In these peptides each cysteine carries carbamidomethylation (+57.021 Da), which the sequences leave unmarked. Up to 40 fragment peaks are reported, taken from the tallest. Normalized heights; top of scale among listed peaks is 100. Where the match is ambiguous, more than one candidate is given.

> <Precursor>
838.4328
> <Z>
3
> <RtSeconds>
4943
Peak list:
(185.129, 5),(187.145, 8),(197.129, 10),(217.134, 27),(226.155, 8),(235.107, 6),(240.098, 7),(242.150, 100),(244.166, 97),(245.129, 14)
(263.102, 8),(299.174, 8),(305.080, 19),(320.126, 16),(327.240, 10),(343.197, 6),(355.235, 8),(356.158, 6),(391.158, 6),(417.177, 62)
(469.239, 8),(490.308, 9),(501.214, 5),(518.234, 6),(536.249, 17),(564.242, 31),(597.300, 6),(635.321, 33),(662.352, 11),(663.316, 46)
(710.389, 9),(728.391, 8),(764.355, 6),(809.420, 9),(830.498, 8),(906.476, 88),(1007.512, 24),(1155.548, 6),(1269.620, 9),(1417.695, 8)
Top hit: GIAIGSGATLQQFDFTPFGDFVPK (0.90)
Formula: C118H173N27O34
Calculated monoisotopic mass: 2512.2638 Da
Precursor error: +5.1 ppm
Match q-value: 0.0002
Observed mass: 2512.277 Da
Peak assignments:
| m/z | ion |
|---|---|
| 185.129 | internal-IA |
| 197.129 | internal-VP |
| 217.134 | internal-PF-CO |
| 226.155 | y2-H2O |
| 235.107 | internal-FD-CO |
| 242.150 | b3 |
| 244.166 | y2 |
| 245.129 | internal-PF |
| 263.102 | internal-FD |
| 320.126 | internal-FGD |
| 327.240 | a4 |
| 343.197 | internal-TLQ |
| 355.235 | b4 |
| 417.177 | internal-PFGD |
| 490.308 | y4 |
| 662.352 | y6 |
| 663.316 | internal-PFGDFV |
| 710.389 | b9-H2O |
| 728.391 | b9 |
| 764.355 | y13-NH3(2+) |
| 809.420 | y7 |
| 906.476 | y8 |
| 1007.512 | y9 |
| 1269.620 | y11 |

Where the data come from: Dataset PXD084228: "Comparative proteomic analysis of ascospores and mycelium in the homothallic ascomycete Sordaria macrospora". Species: Sordaria macrospora. Mycelium (liquid SWG, 4 days) or ascospores (solid SWG, 9-12 days) ground in liquid nitrogen, lysed; 12% SDS-PAGE lanes cut into 6 slices, in-gel digestion, C18 STAGE tips; nanoLC C18 on Q Exactive HF, data-dependent top-10 HCD. Recorded for this sample: genotype: wild type; medium: SWG medium. Digestion protease: trypsin. Run on Q Exactive HF, fragmented with HCD.